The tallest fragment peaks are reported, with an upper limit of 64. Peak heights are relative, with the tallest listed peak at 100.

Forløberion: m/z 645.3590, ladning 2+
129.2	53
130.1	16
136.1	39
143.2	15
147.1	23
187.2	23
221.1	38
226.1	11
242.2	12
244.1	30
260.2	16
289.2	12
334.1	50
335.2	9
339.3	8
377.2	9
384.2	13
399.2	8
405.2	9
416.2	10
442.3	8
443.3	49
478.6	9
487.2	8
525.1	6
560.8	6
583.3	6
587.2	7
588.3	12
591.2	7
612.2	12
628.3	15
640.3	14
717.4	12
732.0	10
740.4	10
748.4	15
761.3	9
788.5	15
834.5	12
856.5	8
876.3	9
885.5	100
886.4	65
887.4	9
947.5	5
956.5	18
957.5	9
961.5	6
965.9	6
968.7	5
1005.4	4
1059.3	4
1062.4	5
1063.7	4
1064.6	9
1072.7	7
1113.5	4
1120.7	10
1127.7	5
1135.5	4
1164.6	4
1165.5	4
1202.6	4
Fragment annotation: 147.1 = y1, 416.2 = y4, 487.2 = y5, 588.3 = y6, 717.4 = y7, 788.5 = y8, 885.5 = y9, 443.3 = y9++, 956.5 = y10, 221.1 = b2, 334.1 = b3, 405.2 = b4, 129.2 = y1-H2O, 399.2 = y4-NH3, 856.5 = b9-H2O, 377.2 = a4, 886.4 = y9 M+1, 957.5 = y10 M+1
Top candidate: YGLAPAETAGLVK
ID confidence: 0.99
Alternative assignments: none
Modified residues: none; Formula: C59H96N14O18; Intensity explained: 52%; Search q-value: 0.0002; Neutral mass: 1288.703 Da; Order not fixed by the main ion series: Y1-G2, G10-V12

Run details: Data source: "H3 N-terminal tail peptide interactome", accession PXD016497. Sample from Xenopus laevis. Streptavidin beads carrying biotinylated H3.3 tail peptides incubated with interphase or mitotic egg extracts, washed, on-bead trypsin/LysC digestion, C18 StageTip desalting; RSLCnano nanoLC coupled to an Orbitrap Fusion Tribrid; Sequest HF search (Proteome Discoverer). Sample details: material: egg extract; extract: biotinylated H3.3 N-terminal tail peptide pull-down, streptavidin beads. Digestion was done with trypsin. Which fragmentation method? HCD. Fragment tolerance: 0.5 m/z.